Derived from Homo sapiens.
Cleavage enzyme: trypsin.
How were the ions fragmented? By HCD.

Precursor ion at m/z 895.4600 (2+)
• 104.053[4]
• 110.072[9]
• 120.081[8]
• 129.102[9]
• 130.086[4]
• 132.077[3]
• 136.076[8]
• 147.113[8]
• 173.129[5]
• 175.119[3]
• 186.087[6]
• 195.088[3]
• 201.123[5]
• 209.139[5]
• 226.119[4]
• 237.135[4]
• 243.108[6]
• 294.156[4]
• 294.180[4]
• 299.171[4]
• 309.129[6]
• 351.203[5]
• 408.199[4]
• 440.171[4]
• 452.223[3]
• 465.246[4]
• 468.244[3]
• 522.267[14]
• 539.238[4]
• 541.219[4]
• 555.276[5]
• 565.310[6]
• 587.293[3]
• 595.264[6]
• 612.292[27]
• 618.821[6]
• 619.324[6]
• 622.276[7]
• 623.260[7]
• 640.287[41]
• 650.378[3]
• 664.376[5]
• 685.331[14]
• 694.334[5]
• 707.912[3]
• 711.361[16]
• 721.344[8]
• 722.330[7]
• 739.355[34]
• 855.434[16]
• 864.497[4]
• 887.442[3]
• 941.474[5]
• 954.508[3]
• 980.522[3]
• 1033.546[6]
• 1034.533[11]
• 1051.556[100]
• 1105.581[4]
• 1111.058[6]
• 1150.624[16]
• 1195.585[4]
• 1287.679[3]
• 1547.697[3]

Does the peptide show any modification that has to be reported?
No modification to report.

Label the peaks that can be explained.
- y1 +K, 147.113
- y2 +F, 294.180
- y3 +G, 351.203
- y4 +N, 465.246
- y5 +G, 522.267
- y6 +Y, 685.331
- y8 +GL, 855.434
- y9 +V, 954.508
- y10 +P, 1051.556
- y11 +V, 1150.624
- y12 +H, 1287.679
- b2 +VT, 201.123
- b6, 640.287
- b7 +V, 739.355
- b9^2+ +PV, 468.244
- b11 +GL, 1105.581
- y1-H2O, 129.102
- y1-NH3, 130.086
- y10-NH3, 1034.533
- b6-H2O, 622.276
- b6-NH3, 623.260
- b7-H2O, 721.344
- b7-NH3, 722.330
- a2, 173.129
- a6, 612.292
- a7, 711.361
- int. GH, 195.088
- int. HV-CO, 209.139
- int. HV, 237.135
- int. GHV, 294.156
- int. NGH, 309.129
- int. NGHV, 408.199
- int. MNGH, 440.171
- Imm-M, 104.053
- Imm-H, 110.072
- Imm-F, 120.081
- Imm-Y, 136.076

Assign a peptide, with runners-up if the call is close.
VTMNGHVPVGLYGNGFK
Chance of being right: 99%
Close rivals: nothing close

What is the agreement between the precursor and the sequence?
By calculation the m/z is 895.4563, which means an error of +4.1 ppm.

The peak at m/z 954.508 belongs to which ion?
That's y9 at m/z 954.508, in other words the last 9 residues (VGLYGNGFK), charge 1+.